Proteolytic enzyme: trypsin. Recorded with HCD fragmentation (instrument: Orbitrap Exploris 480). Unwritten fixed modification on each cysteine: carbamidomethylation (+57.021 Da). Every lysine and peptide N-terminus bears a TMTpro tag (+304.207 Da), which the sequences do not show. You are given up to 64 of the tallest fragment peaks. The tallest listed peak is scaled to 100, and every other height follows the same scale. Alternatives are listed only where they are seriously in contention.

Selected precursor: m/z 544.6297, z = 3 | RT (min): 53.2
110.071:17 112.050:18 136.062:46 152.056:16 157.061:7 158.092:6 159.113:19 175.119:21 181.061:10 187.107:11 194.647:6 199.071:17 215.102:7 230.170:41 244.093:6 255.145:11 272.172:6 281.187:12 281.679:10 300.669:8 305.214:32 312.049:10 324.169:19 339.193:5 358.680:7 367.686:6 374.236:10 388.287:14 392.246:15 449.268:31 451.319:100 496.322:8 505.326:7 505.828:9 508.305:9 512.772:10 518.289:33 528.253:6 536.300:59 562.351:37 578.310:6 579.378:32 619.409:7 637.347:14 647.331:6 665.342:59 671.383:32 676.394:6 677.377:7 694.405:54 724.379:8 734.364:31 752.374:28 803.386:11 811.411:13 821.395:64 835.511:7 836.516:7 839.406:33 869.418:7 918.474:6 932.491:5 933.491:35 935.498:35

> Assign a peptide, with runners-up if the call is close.
SGSESSVDQK
Estimated probability: 0.99

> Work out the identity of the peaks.
* 451.319 = y1
* 579.378 = y2
* 694.405 = y3
* 392.246 = b1
* 449.268 = b2
* 536.300 = b3
* 665.342 = b4
* 752.374 = b5
* 839.406 = b6
* 562.351 = y2-NH3
* 281.679 = y2-NH3(2+)
* 676.394 = y3-H2O
* 677.377 = y3-NH3
* 339.193 = y3-NH3(2+)
* 518.289 = b3-H2O
* 647.331 = b4-H2O
* 734.364 = b5-H2O
* 821.395 = b6-H2O
* 508.305 = a3
* 637.347 = a4
* 724.379 = a5
* 811.411 = a6
* 159.113 = int SV-CO
* 187.107 = int SV
* 215.102 = int VD
* 244.093 = int DQ
* 305.214 = whole tag